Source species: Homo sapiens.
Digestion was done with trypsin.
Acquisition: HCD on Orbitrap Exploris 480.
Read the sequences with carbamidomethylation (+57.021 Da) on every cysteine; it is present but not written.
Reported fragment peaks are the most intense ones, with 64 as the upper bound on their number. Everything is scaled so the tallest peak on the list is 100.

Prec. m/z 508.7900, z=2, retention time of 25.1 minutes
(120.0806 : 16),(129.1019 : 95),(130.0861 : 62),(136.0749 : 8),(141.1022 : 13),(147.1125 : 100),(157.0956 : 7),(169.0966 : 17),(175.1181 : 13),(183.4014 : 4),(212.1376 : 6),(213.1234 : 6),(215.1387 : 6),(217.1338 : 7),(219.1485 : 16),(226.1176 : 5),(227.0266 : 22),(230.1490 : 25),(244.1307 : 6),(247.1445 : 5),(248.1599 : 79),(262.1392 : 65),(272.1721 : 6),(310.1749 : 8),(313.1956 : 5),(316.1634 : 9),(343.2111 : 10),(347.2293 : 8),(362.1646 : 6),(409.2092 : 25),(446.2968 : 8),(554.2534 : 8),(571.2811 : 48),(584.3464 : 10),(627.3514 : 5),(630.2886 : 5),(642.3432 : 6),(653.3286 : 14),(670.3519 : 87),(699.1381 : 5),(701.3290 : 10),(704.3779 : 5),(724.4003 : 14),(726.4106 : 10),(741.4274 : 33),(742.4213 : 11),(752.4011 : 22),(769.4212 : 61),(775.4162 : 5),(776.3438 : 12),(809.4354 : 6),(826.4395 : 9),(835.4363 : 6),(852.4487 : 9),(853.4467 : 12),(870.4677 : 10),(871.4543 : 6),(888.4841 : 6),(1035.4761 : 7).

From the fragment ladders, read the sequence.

The precursor, m/z 508.7900 with charge state 2+, has neutral mass 1015.565 Da.

Here is the y series, read from the C-terminus and starting from water plus a proton (19.018):
y1 147.1125: +128.0947 = K
y2 248.1599: +101.0474 = T
y3 347.2293: +99.0694 = V
y4 446.2968: +99.0675 = V
y6 704.3779: +258.0811 = possibly E + E
Whole peptide (MH+) minus the last y ion: 312.19 = possibly R + R

b ions: N-terminus first, starting mass one proton (1.007):
b 157.0956: +156.0883 = a gap that may be R, or G + V (this step gives no order)
b 313.1956: +156.1000 = R
b 571.2811: +258.0855 = possibly E + E
b 670.3519: +99.0708 = V
b 769.4212: +99.0693 = V
b 870.4677: +101.0465 = T
How far from the last b ion to MH+ minus water? 128.09 = K

Sequence with mass gaps: {156.0883}R{258.0855}VVTK.

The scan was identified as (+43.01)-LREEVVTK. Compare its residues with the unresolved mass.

- (+43.01)-L: calculated 156.090, observed 156.0883
- EE: calculated 258.085, observed 258.0855
The whole peptide comes to 1015.566 Da, against 1015.565 measured.

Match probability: 90%
Assignments:
y1 147.1125
a1 129.1019
b5 670.3519
y2 248.1599
y1-NH3 130.0861
b6 769.4212
b4 571.2811
a6 741.4274
y2-H2O 230.1490
b6-NH3 752.4011
b5-NH3 653.3286
b7-NH3 853.4467
b7 870.4677
b7-H2O 852.4487
y3 347.2293
b4-NH3 554.2534
y4 446.2968
b1 157.0956
y4-NH3^2 215.1387
b2 313.1956
y6 704.3779